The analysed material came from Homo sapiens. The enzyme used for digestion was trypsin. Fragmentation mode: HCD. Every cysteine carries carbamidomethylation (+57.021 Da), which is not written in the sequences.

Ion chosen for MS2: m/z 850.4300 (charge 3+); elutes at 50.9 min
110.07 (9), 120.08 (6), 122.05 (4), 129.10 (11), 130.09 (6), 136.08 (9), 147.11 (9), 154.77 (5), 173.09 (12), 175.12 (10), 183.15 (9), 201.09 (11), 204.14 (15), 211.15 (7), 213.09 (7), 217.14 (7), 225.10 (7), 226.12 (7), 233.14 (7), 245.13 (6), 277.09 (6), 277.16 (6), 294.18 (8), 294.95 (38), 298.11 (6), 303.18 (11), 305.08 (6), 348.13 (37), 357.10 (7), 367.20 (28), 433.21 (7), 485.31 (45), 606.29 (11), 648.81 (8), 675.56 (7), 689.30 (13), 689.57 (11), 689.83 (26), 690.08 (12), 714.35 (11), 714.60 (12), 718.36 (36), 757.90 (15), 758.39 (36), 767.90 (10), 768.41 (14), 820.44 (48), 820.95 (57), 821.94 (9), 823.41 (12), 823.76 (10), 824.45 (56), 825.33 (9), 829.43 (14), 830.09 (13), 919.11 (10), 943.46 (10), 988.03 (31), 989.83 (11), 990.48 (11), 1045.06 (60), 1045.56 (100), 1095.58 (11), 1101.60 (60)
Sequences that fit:
1) AEM[Oxidation]INNNVIVRNAEDIEQLYGK: 0.90
Molecular formula: C108H177N31O38S | Monoisotopic mass: 2548.2592 Da | Precursor error: +3.5 ppm | Explained intensity: 45% | Bonds covered: 11 of 21 | Protein's organism: Homo sapiens | Measured neutral mass: 2548.268 Da | Stretches of unproven order: A1-E2, N7-V8, R11-L19
Labelled peaks:
- y1, 147.11
- y2, 204.14
- y3, 367.20
- y12²⁺, 718.36
- y13²⁺, 767.90
- y14²⁺, 824.45
- y17²⁺, 988.03
- y18²⁺, 1045.06
- y19²⁺, 1101.60
- b2, 201.09
- b3, 348.13
- b6, 689.30
- y1-H2O, 129.10
- y1-NH3, 130.09
- a2, 173.09
- Y immonium, 136.08
- y18²⁺ M+1, 1045.56